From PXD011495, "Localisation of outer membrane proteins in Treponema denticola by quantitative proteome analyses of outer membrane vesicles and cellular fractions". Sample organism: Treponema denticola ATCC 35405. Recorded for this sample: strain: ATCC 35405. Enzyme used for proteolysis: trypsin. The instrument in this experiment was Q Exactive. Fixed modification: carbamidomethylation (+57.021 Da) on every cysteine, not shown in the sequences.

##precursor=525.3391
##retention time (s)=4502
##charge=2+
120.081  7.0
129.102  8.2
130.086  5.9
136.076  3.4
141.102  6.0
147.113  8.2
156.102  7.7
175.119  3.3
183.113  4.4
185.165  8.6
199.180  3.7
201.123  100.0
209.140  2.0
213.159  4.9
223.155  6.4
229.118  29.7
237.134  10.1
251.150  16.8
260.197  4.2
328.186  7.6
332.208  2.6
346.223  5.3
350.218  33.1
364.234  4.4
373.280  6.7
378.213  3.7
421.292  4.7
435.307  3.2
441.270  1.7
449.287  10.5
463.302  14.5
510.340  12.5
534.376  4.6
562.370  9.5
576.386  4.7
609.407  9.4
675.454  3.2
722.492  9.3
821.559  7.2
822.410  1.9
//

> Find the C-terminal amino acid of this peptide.
That is lysine (K).

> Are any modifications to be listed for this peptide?
No, none.

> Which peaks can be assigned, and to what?
y1 at 147.113 | y2 at 260.197 | y3 at 373.280 | y4 at 510.340 | y5 at 609.407 | y6 at 722.492 | y7 at 821.559 | b2 at 229.118 | b3 at 328.186 | b4 at 441.270 | y1-H2O at 129.102 | y1-NH3 at 130.086 | a2 at 201.123 | int IV-CO at 185.165 | int VH-CO at 209.140 | int IV at 213.159 | int HL-CO at 223.155 | int VH at 237.134 | int HL at 251.150 | int LVH at 350.218 | int HLL at 364.234 | int VLVH at 449.287 | int LVHL at 463.302

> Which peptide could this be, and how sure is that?
1) DIVLVHLLK 0.99

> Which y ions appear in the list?
y1, y2, y3, y4, y5, y6 and y7.